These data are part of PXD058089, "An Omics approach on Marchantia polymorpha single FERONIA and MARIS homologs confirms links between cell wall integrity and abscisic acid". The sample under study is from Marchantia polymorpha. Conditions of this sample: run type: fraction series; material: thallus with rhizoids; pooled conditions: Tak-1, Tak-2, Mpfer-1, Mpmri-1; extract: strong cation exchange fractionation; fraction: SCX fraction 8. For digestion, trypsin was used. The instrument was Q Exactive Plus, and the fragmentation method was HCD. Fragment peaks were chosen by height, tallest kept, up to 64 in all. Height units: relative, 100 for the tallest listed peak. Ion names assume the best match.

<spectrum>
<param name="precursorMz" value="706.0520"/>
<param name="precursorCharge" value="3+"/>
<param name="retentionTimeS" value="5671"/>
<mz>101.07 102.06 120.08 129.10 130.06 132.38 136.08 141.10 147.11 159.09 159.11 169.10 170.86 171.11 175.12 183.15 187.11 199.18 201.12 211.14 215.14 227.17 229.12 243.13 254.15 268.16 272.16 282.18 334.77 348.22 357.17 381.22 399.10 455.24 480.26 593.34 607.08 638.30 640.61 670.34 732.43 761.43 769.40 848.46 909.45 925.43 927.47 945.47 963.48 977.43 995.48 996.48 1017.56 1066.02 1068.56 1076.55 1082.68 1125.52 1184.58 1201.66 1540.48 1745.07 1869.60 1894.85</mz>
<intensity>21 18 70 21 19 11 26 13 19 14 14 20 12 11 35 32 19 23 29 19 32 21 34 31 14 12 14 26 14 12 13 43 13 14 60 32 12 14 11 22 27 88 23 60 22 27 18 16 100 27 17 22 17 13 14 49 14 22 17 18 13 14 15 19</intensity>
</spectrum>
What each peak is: 101.07 is Imm-Q; 102.06 is Imm-E; 120.08 is Imm-F; 141.10 is internal PA-CO; 169.10 is internal PA; 171.11 is internal GL; 175.12 is y1; 199.18 is internal IL-CO; 201.12 is internal LD-CO; 215.14 is a2; 227.17 is internal IL; 229.12 is internal LD; 243.13 is b2; 254.15 is internal GTI-H2O; 272.16 is internal GTI; 282.18 is internal PAI; 381.22 is y7++; 480.26 is y4; 593.34 is y5; 670.34 is b6; 761.43 is y7; 769.40 is b7; 848.46 is y8; 909.45 is b9-H2O; 927.47 is b9; 945.47 is y9-H2O; 963.48 is y9; 1076.55 is y10
Proposed peptide: LEQEGLVGTILDSPAIGTFR
Probability correct: 0.90
Next best: -
Modifications: none
Monoisotopic mass: 2115.1212 Da
Precursor mass error: +6.1 ppm
Neutral mass: 2115.134 Da
Order not fixed by the main ion series: L1-E2, Q3-L6, G8-T9, P14-A15, G17-F19